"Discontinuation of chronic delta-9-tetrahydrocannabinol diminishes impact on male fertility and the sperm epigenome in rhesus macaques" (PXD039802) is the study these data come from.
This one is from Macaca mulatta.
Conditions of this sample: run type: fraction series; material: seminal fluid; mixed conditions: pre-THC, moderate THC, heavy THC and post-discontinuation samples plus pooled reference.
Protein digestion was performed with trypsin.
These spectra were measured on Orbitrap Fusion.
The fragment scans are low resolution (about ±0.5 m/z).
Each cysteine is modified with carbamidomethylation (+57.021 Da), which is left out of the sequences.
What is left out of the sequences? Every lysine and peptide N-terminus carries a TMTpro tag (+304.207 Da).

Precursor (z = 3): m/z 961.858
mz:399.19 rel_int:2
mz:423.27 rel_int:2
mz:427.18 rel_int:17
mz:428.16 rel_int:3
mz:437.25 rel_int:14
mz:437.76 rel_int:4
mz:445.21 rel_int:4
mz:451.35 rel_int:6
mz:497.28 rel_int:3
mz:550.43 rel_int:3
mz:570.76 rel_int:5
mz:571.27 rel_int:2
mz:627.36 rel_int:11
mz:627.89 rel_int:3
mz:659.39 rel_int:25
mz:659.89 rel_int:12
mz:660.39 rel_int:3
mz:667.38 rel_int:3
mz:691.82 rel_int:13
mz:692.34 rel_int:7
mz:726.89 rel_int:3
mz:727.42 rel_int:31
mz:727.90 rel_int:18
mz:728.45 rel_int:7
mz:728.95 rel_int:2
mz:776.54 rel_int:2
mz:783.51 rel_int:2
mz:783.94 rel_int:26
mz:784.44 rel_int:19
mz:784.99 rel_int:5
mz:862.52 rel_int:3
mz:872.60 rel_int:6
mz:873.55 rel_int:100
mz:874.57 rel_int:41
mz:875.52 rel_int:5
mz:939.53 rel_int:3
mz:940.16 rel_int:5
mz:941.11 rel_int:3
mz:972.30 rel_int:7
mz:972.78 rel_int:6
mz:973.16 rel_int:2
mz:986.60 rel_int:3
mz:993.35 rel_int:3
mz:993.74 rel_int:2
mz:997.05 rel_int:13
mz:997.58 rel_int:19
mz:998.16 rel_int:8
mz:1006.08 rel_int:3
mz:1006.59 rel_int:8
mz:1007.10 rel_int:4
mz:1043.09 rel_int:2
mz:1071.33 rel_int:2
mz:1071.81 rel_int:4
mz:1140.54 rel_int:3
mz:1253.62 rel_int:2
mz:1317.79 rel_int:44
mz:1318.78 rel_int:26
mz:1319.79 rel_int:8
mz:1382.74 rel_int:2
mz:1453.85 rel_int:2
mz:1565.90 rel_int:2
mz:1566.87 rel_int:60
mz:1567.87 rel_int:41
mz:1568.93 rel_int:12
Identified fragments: {"451.35": "y1 +K", "550.43": "y2 +V", "776.54": "y4 +PE", "873.55": "y5 +P", "437.25": "y5^2", "986.60": "y6 +I", "1317.79": "y9 +PM(+15.99)S", "659.39": "y9^2", "872.60": "y13^2", "862.52": "b7", "993.35": "b8 +M", "1140.54": "b9 +F", "1253.62": "b10 +L", "627.36": "b10^2", "1382.74": "b11 +E", "691.82": "b11^2", "1453.85": "b12 +A", "727.42": "b12^2", "1566.87": "b13 +I", "783.94": "b13^2", "1006.08": "b17^2", "445.21": "b2-H2O", "997.05": "b17-H2O^2", "874.57": "y5 13C", "1318.78": "y9 13C", "1567.87": "b13 13C"}
Peptide: GTEAAGAMFLEAIPM(+15.99)SIPPEVK
P(correct): 99%
Other possibilities: none in contention
Modified residues: oxidation on M15
Elemental formula: C117[13C]14H213N25[15N]4O38S2
Calculated monoisotopic mass: 2882.5419 Da
Intensity explained: 69%
Order not shown by the fragments: G1-A7, P14-S16, P19-E20